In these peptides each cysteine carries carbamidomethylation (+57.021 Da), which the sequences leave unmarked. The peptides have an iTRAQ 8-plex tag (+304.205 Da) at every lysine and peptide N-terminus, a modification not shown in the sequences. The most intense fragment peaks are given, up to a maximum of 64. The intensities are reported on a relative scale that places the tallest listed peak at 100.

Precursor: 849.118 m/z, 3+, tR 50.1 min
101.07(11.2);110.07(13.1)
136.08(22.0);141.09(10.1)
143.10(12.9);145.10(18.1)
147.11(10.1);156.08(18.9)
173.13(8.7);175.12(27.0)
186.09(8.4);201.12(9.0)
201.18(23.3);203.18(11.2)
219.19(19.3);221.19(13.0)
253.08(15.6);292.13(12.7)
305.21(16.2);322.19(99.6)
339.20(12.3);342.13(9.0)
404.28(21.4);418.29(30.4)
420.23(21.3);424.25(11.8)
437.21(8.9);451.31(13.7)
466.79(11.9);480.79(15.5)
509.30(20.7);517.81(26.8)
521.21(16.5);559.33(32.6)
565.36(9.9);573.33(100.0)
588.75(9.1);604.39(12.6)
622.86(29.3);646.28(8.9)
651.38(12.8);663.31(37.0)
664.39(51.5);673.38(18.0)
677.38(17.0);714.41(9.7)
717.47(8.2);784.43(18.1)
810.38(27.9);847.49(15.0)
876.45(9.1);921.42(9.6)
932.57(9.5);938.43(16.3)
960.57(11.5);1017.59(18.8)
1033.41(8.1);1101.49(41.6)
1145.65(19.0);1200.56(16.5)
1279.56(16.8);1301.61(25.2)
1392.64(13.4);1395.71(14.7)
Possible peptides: {"RTDLGIGQVTVYQFPEDFR": 0.99}
Modifications: only the fixed ones
Calculated monoisotopic mass: 2544.3279 Da
Backbone bonds with an ion: 14 of 18
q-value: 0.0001
From protein: VCBS repeat-containing protein (C7M84_000902, A0A423TV81)
Species: Penaeus vannamei
Neutral mass: 2544.332 Da
Specificity: one end was not made by the enzyme
Annotation: Q immonium = 101.07; Y immonium = 136.08; int VT-CO = 173.13; y1 = 175.12; int GQ = 186.09; int VT = 201.12; int YQ = 292.13; y2 = 322.19; b3++ = 339.20; int PED = 342.13; b5++ = 424.25; y3 = 437.21; b6++ = 480.79; b7++ = 509.30; b8++ = 573.33; b9++ = 622.86; y5-NH3 = 646.28; y5 = 663.31; b10-H2O++ = 664.39; b10++ = 673.38; b3 = 677.38; b11-NH3++ = 714.41; y6 = 810.38; b5 = 847.49; y7-NH3 = 921.42; a6 = 932.57; y7 = 938.43; b6 = 960.57; b7 = 1017.59; y8 = 1101.49; b8 = 1145.65; y9 = 1200.56; y10 = 1301.61

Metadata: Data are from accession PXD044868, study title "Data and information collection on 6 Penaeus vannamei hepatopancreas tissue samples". Species sampled: Penaeus vannamei. Recorded for this sample: material: hepatopancreas; treatment: white spot syndrome virus infection; time: 12 h post infection. Digestion enzyme: trypsin. Instrument | Q Exactive HF.